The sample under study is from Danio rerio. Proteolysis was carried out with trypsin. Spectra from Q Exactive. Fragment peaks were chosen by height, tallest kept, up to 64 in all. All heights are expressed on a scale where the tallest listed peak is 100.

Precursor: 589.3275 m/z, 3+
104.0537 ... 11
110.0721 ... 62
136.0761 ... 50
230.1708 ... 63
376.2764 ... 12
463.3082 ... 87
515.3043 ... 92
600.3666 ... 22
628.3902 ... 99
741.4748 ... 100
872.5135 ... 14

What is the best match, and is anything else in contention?
* (tmt)-VADLLMYMHSK(tmt) [99%]

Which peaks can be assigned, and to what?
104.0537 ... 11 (M immonium)
110.0721 ... 62 (H immonium)
136.0761 ... 50 (Y immonium)
230.1708 ... 63 (tag ion)
376.2764 ... 12 (y1)
463.3082 ... 87 (y2)
515.3043 ... 92 (b3)
600.3666 ... 22 (y3)
628.3902 ... 99 (b4)
741.4748 ... 100 (b5)
872.5135 ... 14 (b6)

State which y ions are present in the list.
y1, y2 and y3.